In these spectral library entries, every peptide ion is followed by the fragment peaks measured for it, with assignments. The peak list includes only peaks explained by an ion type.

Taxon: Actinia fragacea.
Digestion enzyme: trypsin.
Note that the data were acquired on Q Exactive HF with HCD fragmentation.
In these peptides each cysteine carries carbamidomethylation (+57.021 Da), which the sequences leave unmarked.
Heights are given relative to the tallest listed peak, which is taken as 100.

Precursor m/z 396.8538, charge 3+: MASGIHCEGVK
102.055 (4) = imm(E)
104.053 (100) = imm(M)
110.071 (36) = imm(H)
129.102 (34) = y1-H2O
130.086 (39) = y1-NH3
131.081 (6) = int AS-CO
147.112 (41) = y1
159.076 (6) = int AS
175.089 (31) = a2
198.087 (11) = int ASG-H2O
203.084 (9) = b2
216.097 (5) = int ASG
246.180 (4) = y2
298.095 (8) = int HC
303.201 (13) = y3
347.100 (9) = int CEG
365.169 (33) = y6^2
395.200 (5) = int SGIH
414.233 (3) = y4-H2O
421.711 (8) = y7^2
427.137 (4) = int HCE
432.243 (6) = y4
450.222 (14) = y8^2
484.158 (5) = int HCEG
484.731 (3) = y9-H2O^2
493.737 (26) = y9^2
520.250 (9) = y10-H2O^2
529.253 (17) = y10^2
592.273 (34) = y5
729.331 (44) = y6
842.409 (3) = y7
899.435 (8) = y8
986.468 (3) = y9
Confidence: 99%

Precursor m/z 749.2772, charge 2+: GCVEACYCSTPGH
110.071 (16) = imm(H)
133.042 (14) = imm(C(cam))
156.076 (33) = y1
218.058 (88) = b2
229.117 (18) = int VE
310.150 (100) = y3
317.126 (22) = b3
411.196 (22) = y4
658.256 (30) = y6
821.320 (28) = y7
1052.384 (34) = y9
1181.417 (29) = y10
Confidence: 99%

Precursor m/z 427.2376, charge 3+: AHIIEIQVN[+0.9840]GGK
101.071 (42) = imm(Q)
102.055 (33) = imm(E)
110.071 (17) = imm(H)
129.102 (82) = y1-H2O
130.086 (32) = y1-NH3
147.112 (63) = y1
187.107 (17) = y2-NH3
204.133 (22) = y2
209.102 (73) = b2
261.154 (68) = y3
322.186 (86) = b3
358.171 (16) = y4-H2O
359.154 (18) = y4-NH3
376.181 (92) = y4
435.269 (39) = b4
475.250 (68) = y5
536.315 (14) = a5
564.311 (100) = b5
586.279 (48) = y6-NH3
603.311 (17) = y6
677.397 (23) = b6
Confidence: 99%

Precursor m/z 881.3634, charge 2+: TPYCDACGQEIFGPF
120.080 (11) = imm(F)
127.086 (17) = int GP-CO
136.075 (3) = imm(Y)
155.081 (25) = int GP
186.086 (4) = int GQ
263.138 (100) = y2
320.159 (31) = y3
467.226 (6) = y4
536.178 (6) = int PYCD
607.215 (5) = int PYCDA
637.222 (4) = b5
708.261 (8) = b6
868.289 (8) = b7
1053.370 (8) = b9
1182.411 (17) = b10
1295.493 (5) = b11
Confidence: 99%